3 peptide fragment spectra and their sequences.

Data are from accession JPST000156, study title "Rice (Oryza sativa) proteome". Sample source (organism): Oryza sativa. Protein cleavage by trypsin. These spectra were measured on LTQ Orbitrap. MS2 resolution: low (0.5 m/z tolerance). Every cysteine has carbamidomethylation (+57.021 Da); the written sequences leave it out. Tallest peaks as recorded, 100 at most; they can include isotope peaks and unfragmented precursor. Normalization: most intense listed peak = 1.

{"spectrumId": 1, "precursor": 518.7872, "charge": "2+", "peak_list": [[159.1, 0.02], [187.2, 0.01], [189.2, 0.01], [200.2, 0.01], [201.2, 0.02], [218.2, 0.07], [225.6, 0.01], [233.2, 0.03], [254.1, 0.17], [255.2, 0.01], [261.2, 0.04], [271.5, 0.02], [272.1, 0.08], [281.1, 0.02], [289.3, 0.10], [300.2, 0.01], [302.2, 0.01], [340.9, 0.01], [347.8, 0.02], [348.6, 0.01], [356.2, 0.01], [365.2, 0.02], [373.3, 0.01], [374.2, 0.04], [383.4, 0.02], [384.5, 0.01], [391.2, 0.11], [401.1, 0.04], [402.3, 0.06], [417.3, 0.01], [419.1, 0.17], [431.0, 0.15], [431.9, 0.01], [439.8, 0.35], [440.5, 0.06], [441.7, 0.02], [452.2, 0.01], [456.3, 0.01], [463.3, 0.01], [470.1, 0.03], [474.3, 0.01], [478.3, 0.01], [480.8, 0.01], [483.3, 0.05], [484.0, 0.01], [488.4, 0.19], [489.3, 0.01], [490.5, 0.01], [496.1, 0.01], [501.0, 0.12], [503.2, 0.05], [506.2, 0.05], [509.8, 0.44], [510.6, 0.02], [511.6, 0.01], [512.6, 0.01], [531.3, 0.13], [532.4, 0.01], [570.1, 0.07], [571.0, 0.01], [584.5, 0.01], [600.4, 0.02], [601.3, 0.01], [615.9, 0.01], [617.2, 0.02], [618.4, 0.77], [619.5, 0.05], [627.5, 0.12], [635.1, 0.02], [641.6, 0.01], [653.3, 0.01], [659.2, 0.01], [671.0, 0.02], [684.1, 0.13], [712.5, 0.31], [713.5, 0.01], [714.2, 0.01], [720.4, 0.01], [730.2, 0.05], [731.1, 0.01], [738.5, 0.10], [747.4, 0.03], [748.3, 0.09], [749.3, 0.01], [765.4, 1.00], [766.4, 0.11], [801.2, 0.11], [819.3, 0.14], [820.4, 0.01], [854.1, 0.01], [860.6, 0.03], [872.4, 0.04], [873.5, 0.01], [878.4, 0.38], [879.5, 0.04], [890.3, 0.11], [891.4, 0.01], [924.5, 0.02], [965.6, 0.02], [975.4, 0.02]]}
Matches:
- ASLFSELAAK (confidence 99%)
Bond coverage: 9 of 9
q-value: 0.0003
Assigned peaks: 218.2 is y2 +AK, 289.3 is y3 +A, 402.3 is y4 +L, 531.3 is y5 +E, 618.4 is y6 +S, 765.4 is y7 +F, 878.4 is y8 +L, 439.8 is y8^2, 965.6 is y9 +S, 483.3 is y9^2, 159.1 is b2 +AS, 419.1 is b4 +LF, 506.2 is b5 +S, 748.3 is b7 +EL, 819.3 is b8 +A, 890.3 is b9 +A, 747.4 is y7-H2O, 431.0 is y8-H2O^2, 254.1 is b3-H2O, 401.1 is b4-H2O, 488.4 is b5-H2O, 617.2 is b6-H2O, 730.2 is b7-H2O, 801.2 is b8-H2O, 872.4 is b9-H2O, 391.2 is a4, 509.8 is prec-H2O^2, 489.3 is b5-H2O 13C, 532.4 is y5 13C, 619.5 is y6 13C, 731.1 is b7-H2O 13C, 749.3 is b7 13C, 766.4 is y7 13C, 820.4 is b8 13C, 873.5 is b9-H2O 13C, 879.5 is y8 13C, 891.4 is b9 13C

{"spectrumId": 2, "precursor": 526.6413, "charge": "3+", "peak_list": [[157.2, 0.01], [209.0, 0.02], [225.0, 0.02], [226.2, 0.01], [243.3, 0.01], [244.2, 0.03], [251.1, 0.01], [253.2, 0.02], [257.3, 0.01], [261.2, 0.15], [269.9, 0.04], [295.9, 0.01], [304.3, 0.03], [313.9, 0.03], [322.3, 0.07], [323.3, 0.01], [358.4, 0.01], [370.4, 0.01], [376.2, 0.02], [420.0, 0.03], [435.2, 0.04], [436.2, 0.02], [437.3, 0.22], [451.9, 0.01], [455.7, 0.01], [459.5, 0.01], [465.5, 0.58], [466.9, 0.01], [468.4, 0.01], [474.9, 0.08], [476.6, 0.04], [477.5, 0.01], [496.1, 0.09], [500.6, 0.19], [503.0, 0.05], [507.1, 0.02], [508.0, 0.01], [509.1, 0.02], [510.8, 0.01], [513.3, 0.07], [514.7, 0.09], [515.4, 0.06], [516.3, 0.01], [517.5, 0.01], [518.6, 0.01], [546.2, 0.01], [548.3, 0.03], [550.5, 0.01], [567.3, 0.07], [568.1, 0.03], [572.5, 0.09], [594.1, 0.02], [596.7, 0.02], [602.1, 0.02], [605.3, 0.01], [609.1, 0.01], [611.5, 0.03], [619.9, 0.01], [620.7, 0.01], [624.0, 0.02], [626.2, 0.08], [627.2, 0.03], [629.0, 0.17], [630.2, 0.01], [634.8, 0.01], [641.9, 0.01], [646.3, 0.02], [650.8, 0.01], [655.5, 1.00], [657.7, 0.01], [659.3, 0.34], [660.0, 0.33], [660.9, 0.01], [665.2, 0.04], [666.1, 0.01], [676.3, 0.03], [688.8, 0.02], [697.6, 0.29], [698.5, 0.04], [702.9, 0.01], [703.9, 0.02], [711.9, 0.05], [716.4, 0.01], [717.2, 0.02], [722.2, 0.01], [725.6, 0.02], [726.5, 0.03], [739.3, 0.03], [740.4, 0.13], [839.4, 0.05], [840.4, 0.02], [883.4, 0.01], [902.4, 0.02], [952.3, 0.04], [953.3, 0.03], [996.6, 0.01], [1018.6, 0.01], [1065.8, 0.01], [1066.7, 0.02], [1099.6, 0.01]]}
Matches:
- ALHLLQYLLHDNK (confidence 90%)
Bond coverage: 10 of 12
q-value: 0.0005
Assigned peaks: 261.2 is y2 +NK, 513.3 is y4 +HD, 626.2 is y5 +L, 739.3 is y6 +L, 902.4 is y7 +Y, 572.5 is y9^2 +LQ, 629.0 is y10^2 +L, 697.6 is y11^2 +H, 465.5 is y11^3, 322.3 is b3 +ALH, 435.2 is b4 +L, 548.3 is b5 +L, 676.3 is b6 +Q, 839.4 is b7 +Y, 602.1 is b10^2 +LLH, 659.3 is b11^2 +D, 244.2 is y2-NH3, 496.1 is y4-NH3, 627.2 is y5 13C, 840.4 is b7 13C

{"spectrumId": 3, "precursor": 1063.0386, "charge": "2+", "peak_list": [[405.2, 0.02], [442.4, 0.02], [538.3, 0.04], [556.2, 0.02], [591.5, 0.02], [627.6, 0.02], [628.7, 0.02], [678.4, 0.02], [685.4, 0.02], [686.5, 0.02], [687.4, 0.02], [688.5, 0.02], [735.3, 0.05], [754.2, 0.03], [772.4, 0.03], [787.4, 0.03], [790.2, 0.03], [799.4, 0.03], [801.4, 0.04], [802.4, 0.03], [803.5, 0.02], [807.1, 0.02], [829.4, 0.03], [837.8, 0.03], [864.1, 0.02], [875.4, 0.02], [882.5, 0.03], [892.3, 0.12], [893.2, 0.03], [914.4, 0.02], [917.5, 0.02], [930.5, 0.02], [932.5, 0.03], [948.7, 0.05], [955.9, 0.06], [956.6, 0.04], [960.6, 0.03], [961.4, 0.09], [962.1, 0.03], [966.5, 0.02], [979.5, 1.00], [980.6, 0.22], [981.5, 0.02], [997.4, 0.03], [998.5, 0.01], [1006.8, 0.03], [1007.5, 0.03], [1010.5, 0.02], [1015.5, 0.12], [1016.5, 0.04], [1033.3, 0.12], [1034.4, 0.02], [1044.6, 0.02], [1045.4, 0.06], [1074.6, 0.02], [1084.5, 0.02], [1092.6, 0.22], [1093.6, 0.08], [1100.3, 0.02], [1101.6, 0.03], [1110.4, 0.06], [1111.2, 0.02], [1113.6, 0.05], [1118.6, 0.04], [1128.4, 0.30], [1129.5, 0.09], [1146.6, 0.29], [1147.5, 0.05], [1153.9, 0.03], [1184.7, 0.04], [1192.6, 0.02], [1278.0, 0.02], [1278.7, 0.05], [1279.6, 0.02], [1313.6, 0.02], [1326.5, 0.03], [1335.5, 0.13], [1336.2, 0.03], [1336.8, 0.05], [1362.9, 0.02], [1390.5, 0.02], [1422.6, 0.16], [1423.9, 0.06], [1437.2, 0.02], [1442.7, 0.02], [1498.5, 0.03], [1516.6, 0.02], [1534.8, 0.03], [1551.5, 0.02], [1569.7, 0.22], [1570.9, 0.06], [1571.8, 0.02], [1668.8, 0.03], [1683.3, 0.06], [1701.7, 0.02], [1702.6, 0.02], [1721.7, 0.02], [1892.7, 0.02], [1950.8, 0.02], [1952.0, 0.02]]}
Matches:
- TLGGGAVFSGWLPFGSSVTER (confidence 99%)
Bond coverage: 12 of 20
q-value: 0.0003
Assigned peaks: 405.2 is y3 +TER, 735.3 is y7, 882.5 is y8 +F, 979.5 is y9 +P, 1092.6 is y10 +L, 1278.7 is y11 +W, 1335.5 is y12 +G, 1422.6 is y13 +S, 1569.7 is y14 +F, 1668.8 is y15 +V, 955.9 is y19^2, 556.2 is b7, 1033.3 is b11, 1146.6 is b12 +L, 1534.8 is b16, 961.4 is y9-H2O, 538.3 is b7-H2O, 685.4 is b8-H2O, 772.4 is b9-H2O, 829.4 is b10-H2O, 1015.5 is b11-H2O, 1128.4 is b12-H2O, 1118.6 is a12, 980.6 is y9 13C, 1016.5 is b11-H2O 13C, 1034.4 is b11 13C, 1093.6 is y10 13C, 1129.5 is b12-H2O 13C, 1147.5 is b12 13C, 1279.6 is y11 13C, 1570.9 is y14 13C